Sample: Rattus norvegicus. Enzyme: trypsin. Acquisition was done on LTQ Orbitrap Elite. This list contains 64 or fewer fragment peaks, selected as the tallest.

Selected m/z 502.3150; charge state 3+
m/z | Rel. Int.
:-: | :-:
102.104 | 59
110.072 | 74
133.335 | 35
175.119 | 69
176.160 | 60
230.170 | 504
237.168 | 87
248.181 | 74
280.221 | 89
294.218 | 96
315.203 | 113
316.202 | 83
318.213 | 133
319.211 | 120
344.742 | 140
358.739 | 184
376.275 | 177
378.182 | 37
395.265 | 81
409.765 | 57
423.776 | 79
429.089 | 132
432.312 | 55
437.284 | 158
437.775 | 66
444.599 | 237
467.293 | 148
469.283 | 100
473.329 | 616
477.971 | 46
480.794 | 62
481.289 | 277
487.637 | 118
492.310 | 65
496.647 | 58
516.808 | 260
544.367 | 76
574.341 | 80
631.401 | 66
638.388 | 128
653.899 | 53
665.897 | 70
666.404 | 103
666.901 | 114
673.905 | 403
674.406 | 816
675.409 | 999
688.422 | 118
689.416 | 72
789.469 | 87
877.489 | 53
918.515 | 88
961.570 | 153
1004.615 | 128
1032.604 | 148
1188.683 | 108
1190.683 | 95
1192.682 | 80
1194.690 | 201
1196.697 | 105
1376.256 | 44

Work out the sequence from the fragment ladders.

The precursor has m/z 502.3150 and charge 3+, which gives a neutral mass of 1503.923 Da.

With water plus a proton (19.018) as the starting point, the y ladder from the C-terminus reads:
y1 376.275: +357.257 = K(+229.16)
y2 473.329: +97.054 = P
y3 544.367: +71.038 = A
y4 631.401: +87.034 = S
y5 688.422: +57.021 = G
y6 789.469: +101.047 = T
y7 918.515: +129.046 = E
MH+ minus the last y ion: 586.42 = K(+229.16) with the terminal +229.16

b series, N-terminal end first, starting from the mass of a proton (1.007):
b 961.570: +960.563 = an unread stretch
b 1032.604: +71.034 = A
Remaining mass between the last b ion and MH+ - H2O: 454.32 = possibly K(+229.16) + P

The matched peptide reads (tmt)-K(tmt)ETGSAPK(tmt) and has a calculated mass of 1503.923 Da.

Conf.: 99%
Identified fragments: y1 (376.28); y2 (473.33); y2^2 (237.17); y3 (544.37); y4 (631.40); y4^2 (316.20); y5 (688.42); y6 (789.47); y7 (918.52); b1^2 (294.22); b2^2 (358.74); b4^2 (437.78); b5 (961.57); b5^2 (481.29); b6 (1032.60); b6^2 (516.81); a6 (1004.62); prec-17^3 (496.65); cleaved tag (230.17)